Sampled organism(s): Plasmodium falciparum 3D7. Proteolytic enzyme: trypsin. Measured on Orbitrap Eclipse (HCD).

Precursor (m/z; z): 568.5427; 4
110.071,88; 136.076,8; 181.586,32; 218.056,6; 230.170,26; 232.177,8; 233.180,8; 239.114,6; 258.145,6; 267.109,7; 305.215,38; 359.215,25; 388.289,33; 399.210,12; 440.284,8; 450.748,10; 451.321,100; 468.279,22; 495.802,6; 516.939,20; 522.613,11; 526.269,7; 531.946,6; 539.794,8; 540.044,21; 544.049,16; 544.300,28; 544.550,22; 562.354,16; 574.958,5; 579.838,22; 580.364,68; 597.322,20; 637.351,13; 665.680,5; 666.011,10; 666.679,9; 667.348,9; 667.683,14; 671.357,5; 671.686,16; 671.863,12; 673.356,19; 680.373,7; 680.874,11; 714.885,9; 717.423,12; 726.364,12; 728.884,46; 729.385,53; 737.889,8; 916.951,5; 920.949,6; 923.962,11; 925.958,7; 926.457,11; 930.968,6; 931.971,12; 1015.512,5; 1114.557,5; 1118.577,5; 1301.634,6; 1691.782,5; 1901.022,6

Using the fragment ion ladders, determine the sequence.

The 4+ precursor at m/z 568.5427 corresponds to a neutral mass of 2270.142 Da.

y ions in order from the C-terminus, measured from water plus a proton (19.018):
y1 451.321: +432.303 = K(+304.21)
y2 580.364: +129.043 = E
y3 717.423: +137.059 = H
MH+ minus the last y ion: 1553.73 = an unread stretch

For the b series, read from the N-terminus and start from a proton (1.007):
b1 468.279: +467.272 = Y with the terminal +304.21
b2 597.322: +129.043 = E
b3 726.364: +129.042 = E
b(n) 1691.782: +965.418 = an unread stretch
Remaining mass between the last b ion and MH+ - H2O: 561.36 = a gap that could be E + K(+304.21)

Given the precursor mass, the b ion at 726.364 and the y ion at 717.423 break bonds that are 828.37 apart: an unread stretch

Together the steps give [+304.2071]-YEE(828.37 Da)HEK[+304.2071], with each open stretch written as its mass.

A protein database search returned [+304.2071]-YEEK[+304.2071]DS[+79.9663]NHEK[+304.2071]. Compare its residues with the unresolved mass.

828.37: K[+304.2071]DS[+79.9663]N, 828.370 by calculation
Whole peptide: calculated 2270.140 Da, measured 2270.142.

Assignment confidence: very high, 99%
Fragment annotation:
451.321,y(1)
580.364,y(2)
717.423,y(3)
359.215,y(3)^2+
468.279,b(1)
597.322,b(2)
726.364,b(3)
579.838,b(4)^2+
637.351,b(5)^2+
1691.782,b(8)
562.354,y(2)-H2O
450.748,y(5)-H3PO4^2+
1015.512,y(6)-H3PO4
671.863,b(6)-H3PO4^2+
728.884,b(7)-H3PO4^2+
440.284,a(1)
544.049,precursor-H3PO4^4+
239.114,HE-CO internal
267.109,HE internal
110.071,imm H
136.076,imm Y
305.215,tag ion
544.300,precursor-H3PO4^4+ M+1
544.550,precursor-H3PO4^4+ M+2
729.385,b(7)-H3PO4^2+ M+1